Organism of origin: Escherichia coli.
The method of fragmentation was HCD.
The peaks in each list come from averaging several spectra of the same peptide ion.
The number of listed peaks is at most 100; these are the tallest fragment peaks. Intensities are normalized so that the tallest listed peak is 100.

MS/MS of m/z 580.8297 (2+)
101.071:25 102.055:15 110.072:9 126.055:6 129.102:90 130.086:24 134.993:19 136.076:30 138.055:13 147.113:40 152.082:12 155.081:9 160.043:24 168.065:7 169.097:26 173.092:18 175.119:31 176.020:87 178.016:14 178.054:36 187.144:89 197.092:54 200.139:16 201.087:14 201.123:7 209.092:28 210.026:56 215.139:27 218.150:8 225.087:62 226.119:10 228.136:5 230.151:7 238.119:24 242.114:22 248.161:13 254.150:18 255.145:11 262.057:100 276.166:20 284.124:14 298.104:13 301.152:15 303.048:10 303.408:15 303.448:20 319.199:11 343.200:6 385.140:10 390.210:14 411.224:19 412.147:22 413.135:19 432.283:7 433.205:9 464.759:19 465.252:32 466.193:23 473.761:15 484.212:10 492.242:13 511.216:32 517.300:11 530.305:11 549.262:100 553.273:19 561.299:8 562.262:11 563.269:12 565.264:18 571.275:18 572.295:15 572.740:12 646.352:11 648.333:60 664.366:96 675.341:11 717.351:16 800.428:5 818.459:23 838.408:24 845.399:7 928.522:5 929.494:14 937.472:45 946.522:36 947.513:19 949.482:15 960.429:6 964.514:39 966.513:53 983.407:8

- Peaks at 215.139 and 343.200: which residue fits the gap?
  The separation is 128.061, consistent with glutamine (Q) at residue mass 128.059.

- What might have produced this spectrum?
  TLQEEKITAK - confident, 99%

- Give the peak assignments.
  {"147.11": "y1 +K", "218.15": "y2 +A", "319.20": "y3 +T", "432.28": "y4 +I", "818.46": "y7 +EEK", "946.52": "y8 +Q", "473.76": "y8(2+)", "530.31": "y9(2+) +L", "215.14": "b2 +TL", "343.20": "b3 +Q", "129.10": "y1-18", "130.09": "y1-17", "200.14": "y2-18", "201.12": "y2-17", "928.52": "y8-18", "929.49": "y8-17", "464.76": "y8-18(2+)", "465.25": "y8-17(2+)", "187.14": "a2", "101.07": "immonium Q", "102.06": "immonium E", "947.51": "y8 isotope"}

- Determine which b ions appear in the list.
  b2 and b3.

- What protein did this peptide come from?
  Protein translocase subunit SecD (secD, P0AG90), residues 56 to 65.

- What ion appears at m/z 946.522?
  m/z 946.522 = y8; the last 8 residues (QEEKITAK), charge 1+.